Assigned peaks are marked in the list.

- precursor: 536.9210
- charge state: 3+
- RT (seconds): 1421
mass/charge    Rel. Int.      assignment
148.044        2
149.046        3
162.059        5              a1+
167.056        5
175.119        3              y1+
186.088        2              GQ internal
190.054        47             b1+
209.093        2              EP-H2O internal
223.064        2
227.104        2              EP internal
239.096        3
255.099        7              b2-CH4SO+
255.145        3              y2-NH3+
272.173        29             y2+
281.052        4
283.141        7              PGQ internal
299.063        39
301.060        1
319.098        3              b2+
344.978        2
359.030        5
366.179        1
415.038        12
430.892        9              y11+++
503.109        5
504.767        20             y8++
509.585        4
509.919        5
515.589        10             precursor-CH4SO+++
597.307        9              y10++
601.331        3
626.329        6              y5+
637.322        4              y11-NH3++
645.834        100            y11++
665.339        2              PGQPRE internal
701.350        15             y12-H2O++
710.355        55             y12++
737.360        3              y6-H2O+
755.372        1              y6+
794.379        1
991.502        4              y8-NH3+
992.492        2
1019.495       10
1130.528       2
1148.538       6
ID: [Acetyl]-M[Oxidation]EPGQPREPQEPR (0.99)
Mods: acetylation on the N-terminus and oxidation on M1
Calculated monoisotopic mass: 1607.7362 Da
Mass error: +3.1 ppm
Bond coverage: 8 of 12
Source protein: Cytosolic 5'-nucleotidase 1A (NT5C1A, Q9BXI3)
Residues: 1-13
Species: Homo sapiens
Neutral mass: 1607.741 Da

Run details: The sample originates from Homo sapiens. The digestion used trypsin. The method of fragmentation was HCD.